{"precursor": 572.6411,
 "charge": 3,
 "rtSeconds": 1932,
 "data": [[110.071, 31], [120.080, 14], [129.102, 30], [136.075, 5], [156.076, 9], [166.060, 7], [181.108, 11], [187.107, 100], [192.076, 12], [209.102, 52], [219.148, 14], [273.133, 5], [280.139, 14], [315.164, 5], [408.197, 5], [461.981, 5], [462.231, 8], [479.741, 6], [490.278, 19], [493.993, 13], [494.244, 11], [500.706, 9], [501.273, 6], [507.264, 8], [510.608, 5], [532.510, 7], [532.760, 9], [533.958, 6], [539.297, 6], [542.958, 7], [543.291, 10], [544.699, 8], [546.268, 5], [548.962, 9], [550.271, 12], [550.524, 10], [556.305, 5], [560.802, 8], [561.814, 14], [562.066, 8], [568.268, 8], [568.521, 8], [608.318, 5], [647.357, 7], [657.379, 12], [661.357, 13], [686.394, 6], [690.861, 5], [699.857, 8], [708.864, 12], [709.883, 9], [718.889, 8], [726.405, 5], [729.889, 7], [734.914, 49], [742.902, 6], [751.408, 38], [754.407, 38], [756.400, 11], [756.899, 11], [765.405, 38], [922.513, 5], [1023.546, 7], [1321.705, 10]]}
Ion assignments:
y2 +PA 187.107
y9 922.513
y13++ 718.889
y14++ +A 754.407
y15+++ +H 548.962
b2 +AH 209.102
b3 +A 280.139
b4 +Q 408.197
b5 +V 507.264
b6 +T 608.318
b13++ 708.864
b14++ +L 765.405
y13-H2O++ 709.883
b13-H2O++ 699.857
b14-H2O++ 756.400
b14-NH3++ 756.899
a2 181.108
GGSL internal 315.164
immonium H 110.071
Call: AHAQVTWHKRGGSLPA, confident, 99%
Calculated mass: 1714.9016 Da
Error: -0.1 ppm
Share of listed intensity explained: 44%
Cleavages seen: 9 of 15
Species: Homo sapiens
Precursor neutral mass: 1714.901 Da

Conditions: Organism of origin: Homo sapiens. Sample conditions: material: tumor tissue; clinical group: clear cell renal cell carcinoma; extract: HLA class II peptides (Tü39 and L243 immunoprecipitation). The analysis was done without digesting the sample with a protease. Measured on LTQ Orbitrap (HCD).